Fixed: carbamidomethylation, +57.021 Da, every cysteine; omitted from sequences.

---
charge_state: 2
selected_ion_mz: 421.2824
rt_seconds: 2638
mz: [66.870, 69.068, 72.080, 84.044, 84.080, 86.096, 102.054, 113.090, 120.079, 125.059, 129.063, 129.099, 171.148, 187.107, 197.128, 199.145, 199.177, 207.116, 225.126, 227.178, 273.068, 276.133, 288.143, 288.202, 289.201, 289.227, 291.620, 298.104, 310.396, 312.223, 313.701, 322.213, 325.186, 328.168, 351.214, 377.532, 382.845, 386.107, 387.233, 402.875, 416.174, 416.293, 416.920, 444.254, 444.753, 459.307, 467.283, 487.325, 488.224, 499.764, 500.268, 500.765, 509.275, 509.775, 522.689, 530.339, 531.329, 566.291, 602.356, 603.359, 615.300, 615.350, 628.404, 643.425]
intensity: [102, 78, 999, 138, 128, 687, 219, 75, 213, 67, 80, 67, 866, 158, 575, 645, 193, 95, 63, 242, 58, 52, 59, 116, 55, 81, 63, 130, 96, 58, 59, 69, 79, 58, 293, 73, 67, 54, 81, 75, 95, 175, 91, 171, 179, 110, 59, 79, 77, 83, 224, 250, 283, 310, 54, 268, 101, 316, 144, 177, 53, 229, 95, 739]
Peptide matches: {"VVIAK[Carbamyl]LR": "80%", "anything else": "20%"}
Annotation: 288.202 y2 +LR, 459.307 y3 +K[Carbamyl], 530.339 y4 +A, 643.425 y5 +I, 322.213 y5²⁺, 199.145 b2 +VV, 312.223 b3 +I, 313.701 y5-NH3²⁺, 171.148 a2, 72.080 imm. V, 86.096 imm. L/I

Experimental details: Organism(s): Morus alba. The sample: material: suspension culture cells; extract: total protein, phenol extraction, tryptic digest. Proteolytic enzyme: trypsin. Spectra were recorded on 6550 iFunnel Q-TOF LC/MS using CID fragmentation.